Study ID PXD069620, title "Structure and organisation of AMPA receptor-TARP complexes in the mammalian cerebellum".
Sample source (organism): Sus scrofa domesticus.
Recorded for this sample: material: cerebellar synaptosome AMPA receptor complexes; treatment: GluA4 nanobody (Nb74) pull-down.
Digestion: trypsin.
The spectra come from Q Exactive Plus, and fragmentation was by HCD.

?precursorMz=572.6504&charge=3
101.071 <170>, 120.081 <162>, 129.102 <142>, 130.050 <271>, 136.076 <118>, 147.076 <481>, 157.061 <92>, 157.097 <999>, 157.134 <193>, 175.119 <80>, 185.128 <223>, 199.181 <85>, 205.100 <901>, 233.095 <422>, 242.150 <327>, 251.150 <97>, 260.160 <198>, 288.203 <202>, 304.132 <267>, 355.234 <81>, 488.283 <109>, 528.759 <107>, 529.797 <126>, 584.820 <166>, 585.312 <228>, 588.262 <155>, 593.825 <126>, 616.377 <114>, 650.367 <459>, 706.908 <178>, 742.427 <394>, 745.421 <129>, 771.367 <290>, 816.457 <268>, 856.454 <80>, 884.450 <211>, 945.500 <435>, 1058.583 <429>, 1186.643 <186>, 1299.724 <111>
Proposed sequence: TMAILQIEAEKAELR
Estimated probability: 99%
Chemical formula: C74H130N20O24S
Share of listed intensity explained: 64%
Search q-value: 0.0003
Protein's organism: Sus scrofa
Labelled peaks:
immonium Q 101.07
AI-CO internal 157.13
y(1) 175.12
AI internal 185.13
a(2) 205.10
b(2) 233.10
LQ internal 242.15
y(2) 288.20
b(3) 304.13
ILQ internal 355.23
y(4) 488.28
y(9)++ 529.80
y(10)-H2O++ 584.82
y(10)-NH3++ 585.31
y(10)++ 593.83
y(5) 616.38
y(11)++ 650.37
y(12)++ 706.91
y(13)++ 742.43
y(6) 745.42
y(7) 816.46
y(8) 945.50
y(9) 1058.58
y(10) 1186.64
y(11) 1299.72